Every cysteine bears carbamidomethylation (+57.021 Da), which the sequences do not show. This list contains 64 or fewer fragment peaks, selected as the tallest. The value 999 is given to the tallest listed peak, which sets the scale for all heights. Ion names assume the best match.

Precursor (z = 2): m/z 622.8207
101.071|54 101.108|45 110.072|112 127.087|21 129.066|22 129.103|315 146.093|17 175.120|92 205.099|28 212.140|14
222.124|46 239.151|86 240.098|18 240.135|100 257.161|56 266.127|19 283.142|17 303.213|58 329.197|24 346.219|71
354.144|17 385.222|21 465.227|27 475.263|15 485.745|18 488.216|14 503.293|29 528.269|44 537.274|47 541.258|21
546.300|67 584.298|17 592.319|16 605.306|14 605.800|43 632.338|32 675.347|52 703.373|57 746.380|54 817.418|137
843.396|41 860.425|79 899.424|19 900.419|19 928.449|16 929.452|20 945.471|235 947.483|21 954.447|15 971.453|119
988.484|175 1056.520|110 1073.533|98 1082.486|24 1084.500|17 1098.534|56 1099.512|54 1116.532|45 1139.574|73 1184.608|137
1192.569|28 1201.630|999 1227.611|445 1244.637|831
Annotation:
* 175.120 = y1
* 346.219 = y2
* 475.263 = y3
* 546.300 = y4
* 675.347 = y5
* 746.380 = y6
* 860.425 = y7
* 988.484 = y8
* 1116.532 = y9
* 257.161 = b2
* 385.222 = b3
* 899.424 = b8
* 329.197 = y2-NH3
* 843.396 = y7-NH3
* 971.453 = y8-NH3
* 485.745 = y8-H2O^2
* 1098.534 = y9-H2O
* 1099.512 = y9-NH3
* 239.151 = b2-H2O
* 240.135 = b2-NH3
* 101.108 = a1
* 1244.637 = parent
* 101.071 = imm. Q
Assignment: KQQNAEAEK[Carbamyl]R, 0.90
PTMs: carbamylation on K9
Calculated monoisotopic mass: 1243.6269 Da
Precursor error: -0.1 ppm
Bonds covered: 9 of 9
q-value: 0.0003
Observed mass: 1243.627 Da
Order not shown by the fragments: none

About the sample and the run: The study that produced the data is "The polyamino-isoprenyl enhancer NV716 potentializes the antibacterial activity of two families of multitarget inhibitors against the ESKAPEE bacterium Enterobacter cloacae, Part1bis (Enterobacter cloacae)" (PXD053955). Species: Enterobacter cloacae. Recorded for this sample: strain: ATCC 23355; material: cell lysate; extract: streptavidin enrichment of click-labelled proteins. Digested with trypsin. The data come from Q Exactive Plus. These are deconvoluted peaks, so an ion of higher charge, the precursor included, can appear at its 1+ m/z.